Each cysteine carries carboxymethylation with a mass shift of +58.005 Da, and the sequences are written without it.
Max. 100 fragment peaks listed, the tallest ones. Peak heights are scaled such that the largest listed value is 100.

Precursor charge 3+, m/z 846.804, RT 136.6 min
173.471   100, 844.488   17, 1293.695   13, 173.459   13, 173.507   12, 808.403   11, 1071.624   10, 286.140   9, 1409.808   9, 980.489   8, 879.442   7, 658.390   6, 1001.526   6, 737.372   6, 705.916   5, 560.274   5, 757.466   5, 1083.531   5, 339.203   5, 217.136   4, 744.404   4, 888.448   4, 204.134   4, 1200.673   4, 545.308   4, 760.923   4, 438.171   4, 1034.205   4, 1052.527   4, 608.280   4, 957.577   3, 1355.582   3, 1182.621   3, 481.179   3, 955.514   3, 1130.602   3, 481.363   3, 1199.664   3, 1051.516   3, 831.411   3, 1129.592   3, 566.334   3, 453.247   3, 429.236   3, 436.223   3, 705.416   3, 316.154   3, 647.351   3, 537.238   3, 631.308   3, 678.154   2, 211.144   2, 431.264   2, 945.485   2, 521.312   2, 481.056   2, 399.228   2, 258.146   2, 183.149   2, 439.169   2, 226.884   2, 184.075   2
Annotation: y2 = 204.13, a2 = 217.14, int SGI = 258.15, int ISD = 316.15, int IQP = 339.20, int ISDL = 429.24, y4 = 431.26, int PLQN = 453.25, y5 = 545.31, b5 = 560.27, int PLQNL = 566.33, y6 = 658.39, y13++ = 705.42, b7 = 744.40, y7 = 757.47, y14-NH3++ = 760.92, y8 = 844.49, b9 = 888.45, y9 = 957.58, b10 = 1001.53, y10 = 1071.62, b11 = 1129.59, b11 isotope = 1130.60, y11 = 1199.66, y11 isotope = 1200.67, y13 = 1409.81
Interpretation: MISDLLASGIQPLQNLSVLNQVGK
Confidence in the match: 99%
Competing matches: none close
Modified residues: none; Molecular formula: C111H192N30O35S; Intensity explained: 32%; Bond coverage: 14 of 23; Measured neutral mass: 2537.390 Da; Order taken from the database: M1-L5, L6-A7, S8-G9, P12-L13, Q21-V22, G23-K24

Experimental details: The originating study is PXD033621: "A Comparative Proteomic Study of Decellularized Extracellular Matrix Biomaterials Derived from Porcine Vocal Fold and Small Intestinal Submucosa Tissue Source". Sampled organism(s): Sus scrofa. The study compares the proteomes of decellularized extracellular matrix (dECM) biomaterials from two porcine tissue sources. Native vocal fold tissue, vocal fold dECM, and a commercial small intestinal submucosa dECM were each analysed in six runs. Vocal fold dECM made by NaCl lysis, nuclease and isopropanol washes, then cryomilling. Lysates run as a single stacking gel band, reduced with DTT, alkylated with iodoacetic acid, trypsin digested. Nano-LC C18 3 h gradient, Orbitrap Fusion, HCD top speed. Experimental condition: material: vocal fold; treatment: native (not decellularized). enzyme=trypsin. Instrument for these spectra: Orbitrap Fusion.